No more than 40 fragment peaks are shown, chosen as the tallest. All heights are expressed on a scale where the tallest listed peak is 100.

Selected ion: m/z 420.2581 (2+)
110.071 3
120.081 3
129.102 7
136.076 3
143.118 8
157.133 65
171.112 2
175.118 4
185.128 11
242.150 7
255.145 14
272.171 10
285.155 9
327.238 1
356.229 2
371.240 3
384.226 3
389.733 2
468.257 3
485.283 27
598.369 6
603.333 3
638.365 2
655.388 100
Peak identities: 143.118 (int. IG-CO), 157.133 (a2), 171.112 (int. IG), 175.118 (y1), 185.128 (b2), 242.150 (b3), 255.145 (y2-NH3), 272.171 (y2), 285.155 (int. GIN), 371.240 (y3), 384.226 (int. GINV), 468.257 (y4-NH3), 485.283 (y4), 598.369 (y5), 638.365 (y6-NH3), 655.388 (y6)
Putative peptide: AIGINVPR, 0.99
Modified residues: none; Chemical formula: C37H66N12O10; Precursor mass error: -1.0 ppm; Share of listed intensity explained: 92%; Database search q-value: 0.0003; Precursor neutral mass: 838.502 Da

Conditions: Protease used: trypsin. The spectra were recorded on Q Exactive.